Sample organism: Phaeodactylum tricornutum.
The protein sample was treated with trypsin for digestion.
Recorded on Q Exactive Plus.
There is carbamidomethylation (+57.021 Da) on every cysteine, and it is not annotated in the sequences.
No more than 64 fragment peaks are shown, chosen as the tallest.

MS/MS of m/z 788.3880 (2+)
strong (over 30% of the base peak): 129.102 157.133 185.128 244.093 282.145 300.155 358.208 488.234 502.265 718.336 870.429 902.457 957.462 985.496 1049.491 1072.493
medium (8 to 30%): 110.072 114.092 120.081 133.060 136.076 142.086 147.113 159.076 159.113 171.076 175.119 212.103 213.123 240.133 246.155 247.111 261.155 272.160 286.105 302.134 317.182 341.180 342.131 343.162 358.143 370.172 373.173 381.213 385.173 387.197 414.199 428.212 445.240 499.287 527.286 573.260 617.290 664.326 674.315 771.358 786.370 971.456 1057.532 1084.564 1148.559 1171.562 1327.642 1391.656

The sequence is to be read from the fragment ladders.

Precursor m/z = 788.3880, charge = 2+, neutral mass = 1574.761 Da.

y series | from C-terminus | start H2O + H+ (19.018):
y1 147.113: +128.095 = K
y2 261.155: +114.042 = N
y3 358.208: +97.053 = P
y4 445.240: +87.032 = S
y5 502.265: +57.025 = G
y6 617.290: +115.025 = D
y7 718.336: +101.046 = T
y9 902.457: +184.121 = a gap that fits A + L/I (order open)
y10 1049.491: +147.034 = M(+15.99)
y11 1148.559: +99.068 = V
y13 1391.656: +243.097 = a gap that fits D + Q, or E + N, or G + W (order open)
Difference between MH+ and the last y ion: 184.11 = a gap that fits A + L/I (order open)

Starting from a proton (1.007), the b series reads from the N-terminus:
b2 185.128: +184.121 = a gap that fits A + L/I (order open)
b3 300.155: +115.027 = D
b4 428.212: +128.057 = Q
b5 527.286: +99.074 = V
b6 674.315: +147.029 = M(+15.99)

Sequence with mass gaps: [184.121 Da]DQVM(ox)[184.121 Da]TDGSPNK.

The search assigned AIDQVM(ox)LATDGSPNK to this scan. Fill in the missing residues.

184.121 = AI (calculated 184.121)
184.121 = LA (calculated 184.121)
Peptide mass: 1574.761 Da (calculated).

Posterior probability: 99%
Ions assigned: {"a(2)": 157.133, "y(3)": 358.208, "b(3)-H2O": 282.145, "int. DQ": 244.093, "y(10)": 1049.491, "b(2)": 185.128, "y(10)-CH4SO": 985.496, "y(9)": 902.457, "b(3)": 300.155, "y(1)-H2O": 129.102, "y(7)": 718.336, "y(5)": 502.265, "b(4)": 428.212, "y(11)": 1148.559, "y(11)-CH4SO": 1084.564, "y(6)": 617.290, "y(1)": 147.113, "int. DQV": 343.162, "b(5)": 527.286, "int. PN": 212.103, "y(3)-NH3": 341.180, "y(2)": 261.155, "y(4)": 445.240, "b(6)": 674.315, "y(13)": 1391.656, "a(3)": 272.160, "y(8)-H2O": 771.358, "a(5)": 499.287, "int. VM(ox)": 247.111, "y(13)-CH4SO": 1327.642}